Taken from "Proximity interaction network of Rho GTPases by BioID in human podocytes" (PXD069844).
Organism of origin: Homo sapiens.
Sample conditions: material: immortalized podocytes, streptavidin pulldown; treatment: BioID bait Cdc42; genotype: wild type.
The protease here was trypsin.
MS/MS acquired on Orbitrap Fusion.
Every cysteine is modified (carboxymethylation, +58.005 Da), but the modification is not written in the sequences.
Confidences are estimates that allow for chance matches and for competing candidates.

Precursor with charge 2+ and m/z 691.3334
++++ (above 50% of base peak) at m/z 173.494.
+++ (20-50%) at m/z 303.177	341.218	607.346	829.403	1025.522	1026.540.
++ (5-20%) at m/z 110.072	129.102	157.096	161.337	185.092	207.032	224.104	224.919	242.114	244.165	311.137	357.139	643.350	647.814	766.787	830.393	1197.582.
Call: SPGS[Formyl]PVGEGTGSPPK
P(correct): 0.90
Alternatives: -
Elemental formula: C58H92N16O23
Theoretical neutral mass: 1380.6521 Da
Mass error: +0.1 ppm
Share of listed intensity explained: 46%
Cleavages seen: 7 of 14
Taxon: Homo sapiens
Stretches of unproven order: P5-V6, G7-S12, P14-K15
Peak identities: 129.102 [y(1)-H2O], 157.096 [a(2)], 185.092 [b(2)], 224.104 [b(3)-H2O], 242.114 [b(3)], 244.165 [y(2)], 341.218 [y(3)], 357.139 [b(4)], 647.814 [y(14)++], 829.403 [y(9)], 1025.522 [y(11)], 1197.582 [y(13)]